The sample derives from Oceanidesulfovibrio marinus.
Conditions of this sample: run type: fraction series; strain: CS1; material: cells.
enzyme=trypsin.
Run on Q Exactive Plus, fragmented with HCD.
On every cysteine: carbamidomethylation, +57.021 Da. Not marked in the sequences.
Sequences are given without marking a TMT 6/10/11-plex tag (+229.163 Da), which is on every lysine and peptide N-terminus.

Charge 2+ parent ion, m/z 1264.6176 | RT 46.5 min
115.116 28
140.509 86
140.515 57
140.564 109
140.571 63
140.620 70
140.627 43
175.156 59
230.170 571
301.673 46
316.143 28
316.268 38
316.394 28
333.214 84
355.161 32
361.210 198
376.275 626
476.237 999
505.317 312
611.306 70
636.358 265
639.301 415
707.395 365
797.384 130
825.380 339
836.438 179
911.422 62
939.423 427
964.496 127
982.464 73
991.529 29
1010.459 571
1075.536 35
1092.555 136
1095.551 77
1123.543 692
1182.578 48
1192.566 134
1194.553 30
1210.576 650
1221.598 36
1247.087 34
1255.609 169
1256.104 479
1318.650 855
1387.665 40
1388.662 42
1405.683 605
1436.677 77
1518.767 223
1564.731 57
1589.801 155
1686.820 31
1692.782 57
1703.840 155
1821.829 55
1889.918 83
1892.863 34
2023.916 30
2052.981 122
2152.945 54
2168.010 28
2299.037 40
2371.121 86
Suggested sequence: MDYWNALSPEQQEAMEK
Reliability: 99%
Not ruled out: none
Mods: only the fixed ones | Molecular formula: C105[13C]8H172N24[15N]2O35S2 | Share of listed intensity explained: 93% | Bond coverage: 16 of 16 | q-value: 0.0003 | Organism: Oceanidesulfovibrio marinus | Measured neutral mass: 2527.221 Da | Termini: one end was not made by the enzyme
Fragment ions: intact tag 230.170 | a1 333.214 | int(PEQ) 355.161 | b1 361.210 | y1 376.275 | b2 476.237 | y2 505.317 | y8^2 611.306 | y3 636.358 | b3 639.301 | y4 707.395 | a4 797.384 | b4 825.380 | y5 836.438 | a5 911.422 | b5 939.423 | y6 964.496 | a6 982.464 | b6 1010.459 | y7-17 1075.536 | y7 1092.555 | a7 1095.551 | b7 1123.543 | a8 1182.578 | b8-18 1192.566 | b8 1210.576 | y8 1221.598 | p-18^2 1255.609 | p-17^2 1256.104 | y9 1318.650 | y10-18 1387.665 | y10-17 1388.662 | y10 1405.683 | b10 1436.677 | y11 1518.767 | b11 1564.731 | y12 1589.801 | y13-17 1686.820 | b12 1692.782 | y13 1703.840 | b13 1821.829 | y14 1889.918 | b14 1892.863 | b15 2023.916 | y15 2052.981 | b16 2152.945 | y16 2168.010